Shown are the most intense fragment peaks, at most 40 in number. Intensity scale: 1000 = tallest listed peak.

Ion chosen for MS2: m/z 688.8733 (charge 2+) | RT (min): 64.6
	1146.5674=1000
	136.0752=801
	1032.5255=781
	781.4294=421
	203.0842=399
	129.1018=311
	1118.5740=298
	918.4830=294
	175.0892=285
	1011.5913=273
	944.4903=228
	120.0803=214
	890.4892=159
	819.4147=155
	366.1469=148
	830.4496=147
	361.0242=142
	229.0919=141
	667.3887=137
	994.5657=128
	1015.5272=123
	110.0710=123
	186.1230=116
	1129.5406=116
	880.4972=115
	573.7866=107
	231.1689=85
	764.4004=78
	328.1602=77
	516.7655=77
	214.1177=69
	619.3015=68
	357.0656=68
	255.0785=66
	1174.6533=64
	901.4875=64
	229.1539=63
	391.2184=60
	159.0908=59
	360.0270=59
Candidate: MAYPRISVNNVL
Conf.: high, 99%
Next best: none in contention
Modifications: none
Protein's organism: Homo sapiens
Residues whose order the peaks leave open: M1-A2, P4-R5, I6-S7, V11-L12
Peak identities: 1146.5674 is b10; 136.0752 is imm(Y); 1032.5255 is b9; 203.0842 is b2; 1118.5740 is a10; 918.4830 is b8; 175.0892 is a2; 1011.5913 is y9; 890.4892 is a8; 819.4147 is b7; 366.1469 is b3; 229.0919 is internal NN; 667.3887 is internal PRISVN; 994.5657 is y9-NH3; 186.1230 is internal VN-CO; 1129.5406 is b10-NH3; 573.7866 is b10++; 231.1689 is y2; 328.1602 is internal VNN; 516.7655 is b9++; 214.1177 is internal VN; 619.3015 is b5; 1174.6533 is y10

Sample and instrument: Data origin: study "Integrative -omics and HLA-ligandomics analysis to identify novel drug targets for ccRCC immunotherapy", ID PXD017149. Sample from Homo sapiens. Conditions of this sample: material: tumor tissue; clinical group: clear cell renal cell carcinoma; extract: HLA class II peptides (Tü39 and L243 immunoprecipitation). Enzyme field: none; sample not digested. Measured on LTQ Orbitrap (HCD).